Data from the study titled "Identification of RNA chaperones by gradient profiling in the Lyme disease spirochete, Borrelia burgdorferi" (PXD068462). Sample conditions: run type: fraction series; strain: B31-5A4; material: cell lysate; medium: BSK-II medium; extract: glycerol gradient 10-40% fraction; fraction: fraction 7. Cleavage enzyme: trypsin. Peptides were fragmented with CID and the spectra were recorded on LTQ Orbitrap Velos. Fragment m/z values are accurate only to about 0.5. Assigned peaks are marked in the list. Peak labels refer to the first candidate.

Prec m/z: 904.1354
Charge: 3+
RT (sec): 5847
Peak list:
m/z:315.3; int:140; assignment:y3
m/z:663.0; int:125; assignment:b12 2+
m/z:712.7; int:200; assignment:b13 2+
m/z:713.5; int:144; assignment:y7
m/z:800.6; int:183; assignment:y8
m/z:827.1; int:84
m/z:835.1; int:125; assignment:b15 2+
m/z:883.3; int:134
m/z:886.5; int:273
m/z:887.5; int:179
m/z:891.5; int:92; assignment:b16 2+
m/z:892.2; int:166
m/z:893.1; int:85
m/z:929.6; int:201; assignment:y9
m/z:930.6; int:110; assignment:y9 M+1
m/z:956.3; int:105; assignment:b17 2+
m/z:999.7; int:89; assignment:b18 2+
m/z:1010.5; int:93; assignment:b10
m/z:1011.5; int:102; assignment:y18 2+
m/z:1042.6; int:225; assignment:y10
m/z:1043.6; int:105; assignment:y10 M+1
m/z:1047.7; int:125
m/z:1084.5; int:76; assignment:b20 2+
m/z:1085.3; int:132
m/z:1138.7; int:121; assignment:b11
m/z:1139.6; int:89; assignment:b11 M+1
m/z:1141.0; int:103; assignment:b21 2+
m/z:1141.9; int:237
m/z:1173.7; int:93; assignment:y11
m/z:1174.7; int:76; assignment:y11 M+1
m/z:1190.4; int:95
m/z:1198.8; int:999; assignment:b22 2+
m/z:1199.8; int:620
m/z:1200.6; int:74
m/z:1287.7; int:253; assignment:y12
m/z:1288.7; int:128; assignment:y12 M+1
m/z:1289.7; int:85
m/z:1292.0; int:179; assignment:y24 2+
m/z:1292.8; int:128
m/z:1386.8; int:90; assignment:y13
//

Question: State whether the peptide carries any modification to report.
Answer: No, none.

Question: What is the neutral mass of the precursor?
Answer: Subtract 1.00728 from the m/z and multiply the result by 3: 2709.384 Da.

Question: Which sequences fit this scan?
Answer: KGLGFDASSFKWVNMIESGIIDPAK (firm)